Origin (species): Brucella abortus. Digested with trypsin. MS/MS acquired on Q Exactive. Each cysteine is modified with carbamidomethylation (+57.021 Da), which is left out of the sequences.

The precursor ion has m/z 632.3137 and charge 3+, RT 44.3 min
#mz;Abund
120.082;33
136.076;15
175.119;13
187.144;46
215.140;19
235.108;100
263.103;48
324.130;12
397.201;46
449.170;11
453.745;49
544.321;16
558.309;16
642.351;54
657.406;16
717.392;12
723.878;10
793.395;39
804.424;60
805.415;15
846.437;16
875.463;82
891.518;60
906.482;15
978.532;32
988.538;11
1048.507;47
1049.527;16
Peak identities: imm. F (120.082), imm. Y (136.076), y1 (175.119), a2 (235.108), b2 (263.103), b4 (449.170), y6 (544.321), y11^2 (558.309), y13^2 (642.351), y7 (657.406), y14^2 (723.878), y9 (891.518)
Match: DFADYPAHSPHLGAIAGR
Certainty: 0.99
Modifications: none
Precursor error: +3.7 ppm
Explained intensity: 43%
Cleavages seen: 8 of 17
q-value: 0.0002
From protein: Aldose 1-epimerase (galM, Q57DP9)
Protein's organism: Brucella abortus
Residues the ladder does not order: D1-F2, A3-D4, P6-A7, H8-S9, P10-H11, G13-G17